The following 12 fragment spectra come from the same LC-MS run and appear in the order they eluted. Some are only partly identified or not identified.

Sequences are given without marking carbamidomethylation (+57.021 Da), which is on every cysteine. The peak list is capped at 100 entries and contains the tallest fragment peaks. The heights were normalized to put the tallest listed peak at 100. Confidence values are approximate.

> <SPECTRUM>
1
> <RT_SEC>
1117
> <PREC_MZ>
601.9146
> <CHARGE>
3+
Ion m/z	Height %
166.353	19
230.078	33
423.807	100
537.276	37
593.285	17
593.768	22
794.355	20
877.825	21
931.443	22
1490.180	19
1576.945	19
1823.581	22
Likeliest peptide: DNLDDAHNDPCEFNK
P(correct): 0.60
Other possibilities: another sequence or form, 0.40
Peak assignments: b_2 at 230.078, y_4 at 537.276, y_6 at 794.355

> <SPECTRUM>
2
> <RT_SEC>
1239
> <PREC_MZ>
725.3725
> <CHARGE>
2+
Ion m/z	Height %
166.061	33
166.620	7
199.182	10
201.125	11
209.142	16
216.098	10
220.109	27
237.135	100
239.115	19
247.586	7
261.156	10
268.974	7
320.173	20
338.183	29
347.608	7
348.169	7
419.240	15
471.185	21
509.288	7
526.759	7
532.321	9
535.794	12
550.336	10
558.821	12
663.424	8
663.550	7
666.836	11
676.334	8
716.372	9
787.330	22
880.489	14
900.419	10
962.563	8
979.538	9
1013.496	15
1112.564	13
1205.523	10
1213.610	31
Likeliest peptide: no confident match

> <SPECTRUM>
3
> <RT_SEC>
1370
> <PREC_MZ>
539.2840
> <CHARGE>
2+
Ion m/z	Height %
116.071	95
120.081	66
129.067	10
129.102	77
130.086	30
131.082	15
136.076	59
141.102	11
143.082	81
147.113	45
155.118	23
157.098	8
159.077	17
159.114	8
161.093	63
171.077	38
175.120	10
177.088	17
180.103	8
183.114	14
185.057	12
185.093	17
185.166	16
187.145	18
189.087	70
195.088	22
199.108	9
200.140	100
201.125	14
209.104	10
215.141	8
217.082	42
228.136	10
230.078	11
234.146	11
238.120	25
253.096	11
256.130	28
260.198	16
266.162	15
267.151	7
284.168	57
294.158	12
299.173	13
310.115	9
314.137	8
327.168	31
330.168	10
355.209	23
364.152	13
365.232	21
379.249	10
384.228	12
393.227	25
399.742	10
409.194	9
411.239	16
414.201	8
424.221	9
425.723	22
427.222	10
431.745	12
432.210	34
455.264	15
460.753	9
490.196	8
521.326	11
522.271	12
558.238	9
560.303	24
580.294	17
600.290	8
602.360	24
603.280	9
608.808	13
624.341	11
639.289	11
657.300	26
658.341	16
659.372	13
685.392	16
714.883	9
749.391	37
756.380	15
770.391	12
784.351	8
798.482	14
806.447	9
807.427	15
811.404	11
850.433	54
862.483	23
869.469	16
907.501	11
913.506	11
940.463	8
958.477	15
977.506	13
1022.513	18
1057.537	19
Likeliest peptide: no reliable match

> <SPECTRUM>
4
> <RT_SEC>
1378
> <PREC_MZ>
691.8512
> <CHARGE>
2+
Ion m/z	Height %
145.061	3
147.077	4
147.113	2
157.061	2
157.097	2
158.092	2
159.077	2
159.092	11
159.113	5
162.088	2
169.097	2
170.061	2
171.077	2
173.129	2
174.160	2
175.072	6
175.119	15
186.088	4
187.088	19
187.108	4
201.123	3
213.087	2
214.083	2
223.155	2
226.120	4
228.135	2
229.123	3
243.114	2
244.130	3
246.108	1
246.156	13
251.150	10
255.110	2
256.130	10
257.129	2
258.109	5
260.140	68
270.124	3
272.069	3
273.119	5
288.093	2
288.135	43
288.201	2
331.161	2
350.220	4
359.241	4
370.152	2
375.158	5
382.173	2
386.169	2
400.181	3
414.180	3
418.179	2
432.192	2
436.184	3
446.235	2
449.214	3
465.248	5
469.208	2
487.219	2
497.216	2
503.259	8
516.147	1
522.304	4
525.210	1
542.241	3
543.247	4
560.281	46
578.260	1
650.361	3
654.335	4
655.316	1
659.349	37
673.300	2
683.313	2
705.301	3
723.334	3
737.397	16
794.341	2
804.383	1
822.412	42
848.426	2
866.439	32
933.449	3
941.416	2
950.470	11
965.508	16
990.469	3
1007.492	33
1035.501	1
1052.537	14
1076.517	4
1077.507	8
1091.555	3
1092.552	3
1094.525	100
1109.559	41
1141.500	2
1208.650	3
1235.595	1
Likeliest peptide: unassigned

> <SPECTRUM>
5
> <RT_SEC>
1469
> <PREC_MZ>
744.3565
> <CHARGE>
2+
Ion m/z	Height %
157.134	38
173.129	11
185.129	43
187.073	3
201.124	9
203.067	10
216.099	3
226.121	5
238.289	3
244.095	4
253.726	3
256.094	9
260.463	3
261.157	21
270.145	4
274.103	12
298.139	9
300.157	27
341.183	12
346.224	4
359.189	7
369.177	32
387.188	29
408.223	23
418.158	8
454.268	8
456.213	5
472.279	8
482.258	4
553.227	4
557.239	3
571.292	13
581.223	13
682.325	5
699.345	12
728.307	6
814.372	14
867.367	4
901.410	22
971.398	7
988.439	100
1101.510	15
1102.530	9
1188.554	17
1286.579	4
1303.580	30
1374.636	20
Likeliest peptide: no confident match

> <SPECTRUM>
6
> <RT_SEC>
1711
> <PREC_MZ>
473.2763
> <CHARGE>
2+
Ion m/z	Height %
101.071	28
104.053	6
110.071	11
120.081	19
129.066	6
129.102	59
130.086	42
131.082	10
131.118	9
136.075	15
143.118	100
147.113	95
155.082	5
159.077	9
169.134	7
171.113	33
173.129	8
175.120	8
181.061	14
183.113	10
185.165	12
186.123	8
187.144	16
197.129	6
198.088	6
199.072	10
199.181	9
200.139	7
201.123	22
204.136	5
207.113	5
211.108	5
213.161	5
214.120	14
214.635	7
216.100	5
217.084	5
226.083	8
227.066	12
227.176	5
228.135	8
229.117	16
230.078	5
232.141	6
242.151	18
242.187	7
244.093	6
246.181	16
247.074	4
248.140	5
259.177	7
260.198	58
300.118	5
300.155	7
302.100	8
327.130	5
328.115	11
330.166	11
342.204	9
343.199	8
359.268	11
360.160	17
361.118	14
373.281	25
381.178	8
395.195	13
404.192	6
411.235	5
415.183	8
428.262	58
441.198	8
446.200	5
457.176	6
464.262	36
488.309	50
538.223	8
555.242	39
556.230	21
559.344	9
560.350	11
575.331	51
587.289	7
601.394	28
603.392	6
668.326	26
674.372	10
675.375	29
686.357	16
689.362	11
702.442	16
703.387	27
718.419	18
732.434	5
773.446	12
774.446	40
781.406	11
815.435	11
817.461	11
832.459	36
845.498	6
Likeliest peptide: INDMLIVK
P(correct): 0.90
Other possibilities: none
Modified residues: none | Monoisotopic mass: 944.5365 Da
Peak assignments: M immonium at 104.053, y_1-H2O at 129.102, y_1-NH3 at 130.086, y_1 at 147.113, a_2 at 200.139, b_2-NH3 at 211.108, b_2 at 228.135, y_2 at 246.181, y_3 at 359.268, b_4-NH3 at 457.176, b_5 at 587.289, y_5 at 603.392, y_6 at 718.419, y_7-NH3 at 815.435, y_7 at 832.459

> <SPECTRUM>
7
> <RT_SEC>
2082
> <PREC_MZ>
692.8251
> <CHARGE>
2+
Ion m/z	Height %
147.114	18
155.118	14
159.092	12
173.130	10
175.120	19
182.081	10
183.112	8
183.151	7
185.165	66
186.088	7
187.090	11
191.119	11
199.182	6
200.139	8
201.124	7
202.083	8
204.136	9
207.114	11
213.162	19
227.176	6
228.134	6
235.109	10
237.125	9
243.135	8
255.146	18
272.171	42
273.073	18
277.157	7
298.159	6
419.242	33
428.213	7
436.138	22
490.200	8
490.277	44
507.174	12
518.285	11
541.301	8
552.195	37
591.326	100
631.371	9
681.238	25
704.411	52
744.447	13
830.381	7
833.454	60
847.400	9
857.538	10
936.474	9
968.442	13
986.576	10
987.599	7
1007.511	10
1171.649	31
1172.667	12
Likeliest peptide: no confident match

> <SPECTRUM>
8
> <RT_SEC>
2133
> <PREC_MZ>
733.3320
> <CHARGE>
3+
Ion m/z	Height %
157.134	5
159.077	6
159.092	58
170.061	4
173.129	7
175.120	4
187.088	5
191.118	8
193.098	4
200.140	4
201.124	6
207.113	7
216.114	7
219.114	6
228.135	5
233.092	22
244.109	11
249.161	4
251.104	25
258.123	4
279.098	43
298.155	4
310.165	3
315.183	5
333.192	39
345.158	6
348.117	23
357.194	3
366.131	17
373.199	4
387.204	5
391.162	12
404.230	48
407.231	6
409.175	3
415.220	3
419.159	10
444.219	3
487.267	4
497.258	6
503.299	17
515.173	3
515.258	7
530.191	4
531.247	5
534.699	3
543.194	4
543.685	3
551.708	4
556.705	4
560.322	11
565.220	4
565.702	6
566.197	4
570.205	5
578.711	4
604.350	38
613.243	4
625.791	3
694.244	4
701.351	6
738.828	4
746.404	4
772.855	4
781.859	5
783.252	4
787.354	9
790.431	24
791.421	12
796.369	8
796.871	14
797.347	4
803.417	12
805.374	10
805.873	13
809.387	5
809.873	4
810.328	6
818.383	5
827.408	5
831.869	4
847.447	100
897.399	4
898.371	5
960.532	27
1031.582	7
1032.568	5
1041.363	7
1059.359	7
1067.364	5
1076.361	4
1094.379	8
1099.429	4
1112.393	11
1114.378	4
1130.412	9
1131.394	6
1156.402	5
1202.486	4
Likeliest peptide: no confident match

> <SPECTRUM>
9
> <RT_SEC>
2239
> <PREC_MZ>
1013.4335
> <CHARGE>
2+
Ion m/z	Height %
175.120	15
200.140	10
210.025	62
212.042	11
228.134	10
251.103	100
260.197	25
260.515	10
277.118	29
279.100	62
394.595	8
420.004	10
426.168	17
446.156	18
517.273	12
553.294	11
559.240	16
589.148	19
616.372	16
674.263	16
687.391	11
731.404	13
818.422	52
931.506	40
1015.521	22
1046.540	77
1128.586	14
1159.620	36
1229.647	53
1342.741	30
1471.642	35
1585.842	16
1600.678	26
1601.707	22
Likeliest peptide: unknown

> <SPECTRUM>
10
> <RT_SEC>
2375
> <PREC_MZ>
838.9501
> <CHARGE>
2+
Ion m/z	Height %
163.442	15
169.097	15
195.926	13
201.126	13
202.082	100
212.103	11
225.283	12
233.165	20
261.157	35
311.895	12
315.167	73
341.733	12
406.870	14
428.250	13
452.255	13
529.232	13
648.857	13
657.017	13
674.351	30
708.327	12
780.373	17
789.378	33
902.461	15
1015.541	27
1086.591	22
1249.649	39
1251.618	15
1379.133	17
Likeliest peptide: unidentified

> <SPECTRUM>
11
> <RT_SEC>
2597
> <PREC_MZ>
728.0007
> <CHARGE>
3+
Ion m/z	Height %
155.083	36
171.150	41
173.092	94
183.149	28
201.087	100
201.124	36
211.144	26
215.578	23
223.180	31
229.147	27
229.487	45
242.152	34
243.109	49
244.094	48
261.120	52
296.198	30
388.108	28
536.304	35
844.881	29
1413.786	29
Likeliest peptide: no peptide assigned

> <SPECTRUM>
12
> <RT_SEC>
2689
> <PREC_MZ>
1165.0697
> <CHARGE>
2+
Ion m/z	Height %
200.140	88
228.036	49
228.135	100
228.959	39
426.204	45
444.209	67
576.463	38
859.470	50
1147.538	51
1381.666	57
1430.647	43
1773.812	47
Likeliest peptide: NLDTLYDIYNNMDEIELLK
P(correct): 0.60
Other possibilities: another sequence or form, 0.40
Peak assignments: a_2 at 200.140, b_2 at 228.135, b_4-H2O at 426.204, b_4 at 444.209, y_7 at 859.470, y_11 at 1381.666

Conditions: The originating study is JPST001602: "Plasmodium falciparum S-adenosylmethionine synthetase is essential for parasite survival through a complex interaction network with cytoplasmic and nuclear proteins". Sample conditions: organism: Plasmodium falciparum; strain: NF54; extract: streptavidin pull-down of biotinylated proteins; method: nanoLC-MS/MS Orbitrap Exploris 480 DDA positive mode. The sample was digested using trypsin. Frag. method: HCD.